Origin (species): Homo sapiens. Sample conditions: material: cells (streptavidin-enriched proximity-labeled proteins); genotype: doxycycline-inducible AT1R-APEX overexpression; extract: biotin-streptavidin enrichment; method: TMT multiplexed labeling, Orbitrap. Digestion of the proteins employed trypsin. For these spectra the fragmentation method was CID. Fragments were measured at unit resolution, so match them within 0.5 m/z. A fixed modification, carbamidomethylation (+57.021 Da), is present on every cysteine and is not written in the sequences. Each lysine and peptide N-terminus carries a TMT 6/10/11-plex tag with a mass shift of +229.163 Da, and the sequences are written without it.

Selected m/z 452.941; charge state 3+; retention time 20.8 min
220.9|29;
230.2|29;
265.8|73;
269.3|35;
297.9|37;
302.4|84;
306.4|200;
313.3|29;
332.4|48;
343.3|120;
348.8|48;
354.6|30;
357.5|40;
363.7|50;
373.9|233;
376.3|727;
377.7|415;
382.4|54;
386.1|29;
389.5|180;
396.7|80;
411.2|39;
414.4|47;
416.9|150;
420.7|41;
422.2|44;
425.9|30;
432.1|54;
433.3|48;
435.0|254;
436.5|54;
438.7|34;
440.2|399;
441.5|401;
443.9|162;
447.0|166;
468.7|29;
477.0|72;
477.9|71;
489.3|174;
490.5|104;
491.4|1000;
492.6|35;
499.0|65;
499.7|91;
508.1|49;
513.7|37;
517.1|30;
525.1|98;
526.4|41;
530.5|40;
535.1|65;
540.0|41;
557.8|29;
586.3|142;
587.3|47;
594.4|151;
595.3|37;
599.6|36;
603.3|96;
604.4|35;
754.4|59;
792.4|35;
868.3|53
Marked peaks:
376.3  y1
489.3  y2
603.3  y3
302.4  y3²⁺
382.4  y4²⁺
343.3  b1
440.2  b2
594.4  b4
754.4  b5
377.7  b5²⁺
868.3  b6
435.0  b6²⁺
491.4  b7²⁺
586.3  y3-NH3
447.0  precursor-H2O³⁺
587.3  y3-NH3 isotope
595.3  b4 isotope
604.4  y3 isotope
Peptide: IPPGCNLK
Confidence: secure
Other possibilities: nothing close
Modifications: only the fixed ones | Molecular formula: C55[13C]8H107N13[15N]2O15S | Matched intensity: 55% | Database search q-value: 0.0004 | Neutral mass: 1355.801 Da | Order not shown by the fragments: P3-G4